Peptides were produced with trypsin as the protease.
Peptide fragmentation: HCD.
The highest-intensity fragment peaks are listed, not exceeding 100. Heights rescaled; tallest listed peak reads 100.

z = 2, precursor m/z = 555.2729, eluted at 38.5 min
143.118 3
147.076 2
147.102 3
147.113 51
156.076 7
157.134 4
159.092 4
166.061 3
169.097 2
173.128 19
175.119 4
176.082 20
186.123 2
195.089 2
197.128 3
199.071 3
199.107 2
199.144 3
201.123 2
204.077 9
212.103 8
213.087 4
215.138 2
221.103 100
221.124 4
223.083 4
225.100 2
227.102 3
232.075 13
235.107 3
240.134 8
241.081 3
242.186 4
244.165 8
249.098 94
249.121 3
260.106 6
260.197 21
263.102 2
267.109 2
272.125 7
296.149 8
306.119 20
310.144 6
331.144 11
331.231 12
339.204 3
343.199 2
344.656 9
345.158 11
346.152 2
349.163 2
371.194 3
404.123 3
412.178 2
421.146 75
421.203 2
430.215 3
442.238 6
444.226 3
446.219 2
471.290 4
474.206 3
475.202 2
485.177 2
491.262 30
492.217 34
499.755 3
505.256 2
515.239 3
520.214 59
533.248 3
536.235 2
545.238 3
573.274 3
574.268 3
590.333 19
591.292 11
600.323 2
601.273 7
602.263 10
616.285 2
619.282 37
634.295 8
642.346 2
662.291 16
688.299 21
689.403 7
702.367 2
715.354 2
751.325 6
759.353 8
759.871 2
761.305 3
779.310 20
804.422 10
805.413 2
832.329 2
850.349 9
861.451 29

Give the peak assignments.
147.113 is y1, 195.089 is int. HG, 199.144 is int. VV, 221.103 is a2, 232.075 is int. C[Carbamidomethyl]A, 242.186 is y2-H2O, 249.098 is b2, 260.106 is int. VC[Carbamidomethyl], 260.197 is y2, 272.125 is int. GDV, 306.119 is b3, 310.144 is b6²⁺, 331.144 is int. VC[Carbamidomethyl]A, 331.231 is y3, 345.158 is int. C[Carbamidomethyl]AI, 371.194 is int. GDVV, 404.123 is b4-NH3, 421.146 is b4, 444.226 is int. VC[Carbamidomethyl]AI, 491.262 is y4, 492.217 is a5, 499.755 is y9²⁺, 520.214 is b5, 590.333 is y5, 601.273 is b6-H2O, 602.263 is b6-NH3, 619.282 is b6, 689.403 is y6, 761.305 is b7-H2O, 779.310 is b7, 804.422 is y7, 850.349 is b8, 861.451 is y8

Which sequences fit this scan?
[Gln->pyro-Glu]-QHGDVVC[Carbamidomethyl]AIK [firm, 99%]

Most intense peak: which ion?
Ion a2 is the peak at m/z 221.103: the first 2 residues (QH), charge 1+, minus CO.